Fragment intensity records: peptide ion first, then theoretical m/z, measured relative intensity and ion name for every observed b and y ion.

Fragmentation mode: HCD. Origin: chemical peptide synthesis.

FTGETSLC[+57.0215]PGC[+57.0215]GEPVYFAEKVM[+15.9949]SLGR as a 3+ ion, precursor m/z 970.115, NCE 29
(175.1190,3.6) y1
(232.1404,4.0) y2
(249.1234,12.0) b2
(306.1448,2.9) b3
(345.2245,1.5) y3
(403.7313,1.6) y7++
(432.2565,4.6) y4
(435.1874,9.0) b4
(503.7711,1.2) y9++
(536.2351,4.7) b5
(577.3054,1.9) y10++
(579.2919,5.9) y5
(623.2672,3.8) b6
(658.8370,5.1) y11++
(678.3604,7.3) y6
(708.3712,5.1) y12++
(736.3512,5.9) b7
(756.8976,16.4) y13++
(806.4553,5.0) y7
(821.4189,3.1) y14++
(849.9296,6.0) y15++
(896.3818,6.2) b8
(929.9449,6.0) y16++
(935.4979,5.6) y8
(958.4557,9.2) y17++
(1006.5350,7.4) y9
(1006.9821,100.0) y18++
(1086.9974,35.5) y19++
(1143.5394,7.0) y20++
(1153.6034,8.3) y10
(1187.0554,8.5) y21++
(1237.5792,6.9) y22++
(1302.1006,1.2) y23++
(1316.6667,8.8) y11
(1330.6113,3.5) y24++
(1415.7351,1.6) y12
(1512.7880,17.2) y13
(1698.8519,1.8) y15

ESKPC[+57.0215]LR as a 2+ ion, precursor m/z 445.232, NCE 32
(175.1190,11.3) y1
(273.1469,5.4) y4++
(288.2030,6.1) y2
(337.1943,3.5) y5++
(380.7104,100.0) y6++
(448.2337,5.9) y3
(545.2864,78.8) y4
(673.3814,3.4) y5
(760.4134,1.6) y6

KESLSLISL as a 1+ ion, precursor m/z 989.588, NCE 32
(219.1339,5.3) y2
(258.1448,20.2) b2
(345.1768,14.8) b3
(458.2609,29.5) b4
(545.2930,24.2) b5
(658.3770,87.9) b6
(771.4611,100.0) b7
(858.4931,22.5) b8

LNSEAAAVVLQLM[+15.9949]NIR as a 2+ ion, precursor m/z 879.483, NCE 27
(175.1190,8.9) y1
(228.1343,11.5) b2
(288.2030,4.8) y2
(315.1663,6.8) b3
(402.2459,10.9) y3
(444.2089,7.1) b4
(515.2460,7.1) b5
(549.2814,18.7) y4
(586.2831,10.8) b6
(657.3203,16.4) b7
(662.3654,26.0) y5
(756.3887,22.7) b8
(765.9191,0.8) y14++
(790.4240,44.4) y6
(822.9406,0.9) y15++
(855.4570,13.1) b9
(903.5081,69.0) y7
(968.5411,6.3) b10
(1002.5765,100.0) y8
(1096.5997,3.2) b11
(1101.6449,61.5) y9
(1172.6820,52.7) y10
(1209.6837,3.0) b12
(1243.7191,34.1) y11
(1314.7562,20.1) y12
(1356.7191,1.1) b13
(1443.7988,3.7) y13
(1470.7621,0.9) b14
(1530.8308,6.2) y14
(1583.8462,0.9) b15